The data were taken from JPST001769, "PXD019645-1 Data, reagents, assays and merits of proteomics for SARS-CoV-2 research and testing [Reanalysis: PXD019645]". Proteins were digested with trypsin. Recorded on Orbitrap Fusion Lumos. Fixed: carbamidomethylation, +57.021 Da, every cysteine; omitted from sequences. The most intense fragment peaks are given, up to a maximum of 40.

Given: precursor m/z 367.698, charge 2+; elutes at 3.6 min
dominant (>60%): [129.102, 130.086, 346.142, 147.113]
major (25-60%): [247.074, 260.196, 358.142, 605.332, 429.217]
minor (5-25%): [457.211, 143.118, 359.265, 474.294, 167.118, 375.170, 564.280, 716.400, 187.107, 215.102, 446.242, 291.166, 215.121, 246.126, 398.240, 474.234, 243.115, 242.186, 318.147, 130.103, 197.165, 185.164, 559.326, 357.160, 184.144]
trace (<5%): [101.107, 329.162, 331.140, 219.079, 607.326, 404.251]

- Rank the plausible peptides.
  AVCLGSK
Confidence: 0.95

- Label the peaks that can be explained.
  101.107 is Imm-K, 129.102 is y(1)-H2O, 130.086 is y(1)-NH3, 143.118 is a(2), 147.113 is y(1), 291.166 is y(3), 331.140 is b(3), 404.251 is y(4), 564.280 is y(5)

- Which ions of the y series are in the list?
  y1, y3, y4 and y5.

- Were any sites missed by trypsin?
  No, none.

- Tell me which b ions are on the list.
  b3.